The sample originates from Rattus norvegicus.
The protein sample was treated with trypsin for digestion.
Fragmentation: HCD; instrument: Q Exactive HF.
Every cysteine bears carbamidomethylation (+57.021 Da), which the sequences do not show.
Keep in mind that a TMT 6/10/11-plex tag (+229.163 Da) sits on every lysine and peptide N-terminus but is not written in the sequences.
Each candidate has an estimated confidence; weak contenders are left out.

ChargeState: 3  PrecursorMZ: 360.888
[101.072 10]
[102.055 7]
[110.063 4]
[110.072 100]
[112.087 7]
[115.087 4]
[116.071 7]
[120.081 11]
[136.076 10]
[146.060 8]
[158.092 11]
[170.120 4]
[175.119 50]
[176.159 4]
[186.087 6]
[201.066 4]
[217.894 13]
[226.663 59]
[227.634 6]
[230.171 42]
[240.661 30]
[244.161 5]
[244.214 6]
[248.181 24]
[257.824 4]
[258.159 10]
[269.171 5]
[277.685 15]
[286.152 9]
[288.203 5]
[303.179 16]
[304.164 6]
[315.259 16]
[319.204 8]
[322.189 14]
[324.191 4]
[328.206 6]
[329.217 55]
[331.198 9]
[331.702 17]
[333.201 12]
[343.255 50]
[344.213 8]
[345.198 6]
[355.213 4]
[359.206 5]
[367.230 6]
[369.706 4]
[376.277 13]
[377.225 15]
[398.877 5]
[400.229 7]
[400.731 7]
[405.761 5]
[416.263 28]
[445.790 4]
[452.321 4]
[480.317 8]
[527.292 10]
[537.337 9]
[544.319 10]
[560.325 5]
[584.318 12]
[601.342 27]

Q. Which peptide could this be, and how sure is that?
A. LHGQLQR
ID confidence: firm, 99%
Could also be: none in contention

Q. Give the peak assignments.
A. 101.072 imm. Q; 110.072 imm. H; 112.087 imm. R-NH3; 158.092 y1-NH3; 175.119 y1; 186.087 internal GQ; 230.171 cleaved tag; 240.661 b2^2+; 269.171 b3^2+; 286.152 y2-NH3; 303.179 y2; 315.259 a1; 333.201 b4^2+; 343.255 b1; 355.213 p-NH3^3+; 369.706 y6^2+; 416.263 y3; 452.321 a2; 480.317 b2; 527.292 y4-NH3; 537.337 b3; 544.319 y4; 584.318 y5-NH3; 601.342 y5

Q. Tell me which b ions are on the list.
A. b1, b2, b3 and b4.

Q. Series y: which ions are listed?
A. y1, y2, y3, y4, y5 and y6.